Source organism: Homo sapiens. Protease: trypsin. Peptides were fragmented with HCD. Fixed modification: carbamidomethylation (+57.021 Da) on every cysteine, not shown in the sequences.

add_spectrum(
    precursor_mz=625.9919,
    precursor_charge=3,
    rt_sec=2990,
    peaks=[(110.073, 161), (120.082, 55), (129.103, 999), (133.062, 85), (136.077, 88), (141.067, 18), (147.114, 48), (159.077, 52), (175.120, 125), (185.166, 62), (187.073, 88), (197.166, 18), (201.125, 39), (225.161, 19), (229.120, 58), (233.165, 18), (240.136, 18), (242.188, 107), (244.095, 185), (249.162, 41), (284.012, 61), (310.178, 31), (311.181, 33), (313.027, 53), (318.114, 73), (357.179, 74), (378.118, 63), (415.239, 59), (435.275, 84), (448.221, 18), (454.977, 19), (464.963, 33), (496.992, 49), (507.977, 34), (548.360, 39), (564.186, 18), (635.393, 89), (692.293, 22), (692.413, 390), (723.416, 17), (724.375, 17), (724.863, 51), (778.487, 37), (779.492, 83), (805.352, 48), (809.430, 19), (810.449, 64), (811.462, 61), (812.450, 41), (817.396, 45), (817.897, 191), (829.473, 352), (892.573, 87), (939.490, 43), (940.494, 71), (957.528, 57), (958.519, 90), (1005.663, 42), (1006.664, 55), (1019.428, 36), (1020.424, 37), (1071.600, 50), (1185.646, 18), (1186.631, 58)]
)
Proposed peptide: LKGEMMDLQ(deam)HGSLFLR
Estimated confidence: leaning
Competing matches: LKGEMMDLQHGSLFLR selected as M+1 [doubtful]
Protein: L-lactate dehydrogenase A chain (LDHA, P00338) | Position in protein: 58-73 | Observed mass: 1874.954 Da
Explained peaks, taking the likeliest candidate:
175.120 y1 +R
435.275 y3 +FL
548.360 y4 +L
635.393 y5 +S
692.413 y6 +G
829.473 y7 +H
415.239 y7²⁺
958.519 y8 +Q(deam)
1071.600 y9 +L
1186.631 y10 +D
724.863 y12²⁺ +MM
817.897 y14²⁺ +GE
242.188 b2 +LK
811.462 y7-H2O
812.450 y7-NH3
225.161 b2-NH3
159.077 int(GE-CO)
187.073 int(GE)
201.125 int(SL)
229.120 int(DL)
318.114 int(GEM)
378.118 int(MMD)
110.073 H immonium
120.082 F immonium